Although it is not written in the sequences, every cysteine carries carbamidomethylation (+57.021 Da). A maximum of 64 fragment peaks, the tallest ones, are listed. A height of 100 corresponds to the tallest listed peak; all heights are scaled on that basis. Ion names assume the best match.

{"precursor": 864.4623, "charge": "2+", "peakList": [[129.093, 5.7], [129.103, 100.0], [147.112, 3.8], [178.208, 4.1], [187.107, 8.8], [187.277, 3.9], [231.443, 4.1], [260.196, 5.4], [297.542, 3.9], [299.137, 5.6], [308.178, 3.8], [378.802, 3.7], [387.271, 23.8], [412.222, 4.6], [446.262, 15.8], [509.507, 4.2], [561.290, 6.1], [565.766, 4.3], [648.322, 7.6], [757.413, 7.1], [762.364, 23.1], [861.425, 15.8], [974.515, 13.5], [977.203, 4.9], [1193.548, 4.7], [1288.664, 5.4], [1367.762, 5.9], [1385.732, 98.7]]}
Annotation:
147.112 y1 +K
762.364 y6
861.425 y7 +V
974.515 y8 +I
129.103 y1-H2O
Peptide: KEDRPKIVELDEEK (confidence 90%)
Formula: C74H126N20O27; Monoisotopic mass: 1726.9101 Da; Neutral mass: 1726.910 Da; Residues the ladder does not order: K1-K6, E9-E13

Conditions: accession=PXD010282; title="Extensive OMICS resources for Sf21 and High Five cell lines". Organisms in this study: Spodoptera frugiperda and Trichoplusia ni. Conditions of this sample: strain: High Five; material: cells; extract: tryptic peptides, high pH reversed-phase prefractionated; method: MaxQuant Andromeda peak list, HCD FTMS. The sample was digested using trypsin. The software merged each recognised isotope cluster into one peak at charge 1.